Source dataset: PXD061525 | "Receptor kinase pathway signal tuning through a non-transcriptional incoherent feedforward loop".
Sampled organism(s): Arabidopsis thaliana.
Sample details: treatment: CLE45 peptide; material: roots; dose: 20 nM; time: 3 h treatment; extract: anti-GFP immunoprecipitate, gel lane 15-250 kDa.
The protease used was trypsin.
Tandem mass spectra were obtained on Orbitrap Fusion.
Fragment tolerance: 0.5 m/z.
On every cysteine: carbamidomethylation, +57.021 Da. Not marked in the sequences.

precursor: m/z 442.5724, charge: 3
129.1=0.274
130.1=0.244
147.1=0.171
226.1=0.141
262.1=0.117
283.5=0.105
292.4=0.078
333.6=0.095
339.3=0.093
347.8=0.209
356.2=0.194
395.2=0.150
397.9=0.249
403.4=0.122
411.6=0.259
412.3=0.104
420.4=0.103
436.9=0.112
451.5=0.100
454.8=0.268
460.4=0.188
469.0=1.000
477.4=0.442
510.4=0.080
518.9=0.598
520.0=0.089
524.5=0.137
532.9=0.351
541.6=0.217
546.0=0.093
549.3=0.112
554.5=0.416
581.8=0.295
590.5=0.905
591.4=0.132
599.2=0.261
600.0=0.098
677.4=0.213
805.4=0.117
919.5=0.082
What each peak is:
- b8++, 469.0
- b10++, 590.5
- b9++, 532.9
- y1-H2O or b2++, 129.1
- b7++, 411.6
- b6++, 347.8
- y1, 147.1
- b3-NH3, 395.2
- y2, 262.1
- precursor-H2O+++, 436.9
- b5++, 283.5
- b3, 412.3
Shortlist:
- VRRPGQQNQDK (prob. 99%)
Modified residues: none | Formula: C53H92N22O18 | Monoisotopic mass: 1324.6960 Da | Mass error: -0.5 ppm | Bond coverage: 7 of 10 | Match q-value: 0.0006 | Neutral mass: 1324.695 Da